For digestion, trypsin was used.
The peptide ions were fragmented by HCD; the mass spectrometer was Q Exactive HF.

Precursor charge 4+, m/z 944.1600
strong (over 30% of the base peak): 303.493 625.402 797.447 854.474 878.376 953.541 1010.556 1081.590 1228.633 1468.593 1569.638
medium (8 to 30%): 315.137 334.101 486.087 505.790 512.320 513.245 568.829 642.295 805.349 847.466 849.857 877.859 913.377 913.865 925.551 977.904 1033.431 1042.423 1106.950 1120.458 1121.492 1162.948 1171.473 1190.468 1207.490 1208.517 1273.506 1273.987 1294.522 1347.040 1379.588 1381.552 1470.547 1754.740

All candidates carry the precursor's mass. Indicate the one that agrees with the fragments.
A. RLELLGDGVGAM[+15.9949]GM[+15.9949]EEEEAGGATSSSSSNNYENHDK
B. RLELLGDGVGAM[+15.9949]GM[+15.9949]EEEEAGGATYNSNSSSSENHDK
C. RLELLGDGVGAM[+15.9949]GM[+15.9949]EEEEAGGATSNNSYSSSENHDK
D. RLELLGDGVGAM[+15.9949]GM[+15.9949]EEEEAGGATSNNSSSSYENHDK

The answer is RLELLGDGVGAM[+15.9949]GM[+15.9949]EEEEAGGATSSSSSNNYENHDK, option A. Ion types: b and y; matched: 28 for A, 22 for B, 23 for C and 24 for D.

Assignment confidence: almost certain
Fragment assignments: 953.541: b9; 854.474: b8; 1081.590: b11; 797.447: b7; 625.402: b5; 1010.556: b10; 1468.593: y13; 1228.633: b12; 1569.638: y14; 925.551: a9; 505.790: b10 2+; 1120.458: y9; 1381.552: y12; 877.859: y17 2+; 1207.490: y10; 513.245: y4; 1171.473: y22 2+; 977.904: y19 2+; 1042.423: y20 2+; 512.320: b4; 805.349: y6; 1294.522: y11; 913.377: y18 2+; 1347.040: y25 2+; 1754.740: y17; 1106.950: y21 2+; 1033.431: y8; 1273.506: y24 2+; 1190.468: y10-NH3; 1162.948: y22-NH3 2+; 642.295: y5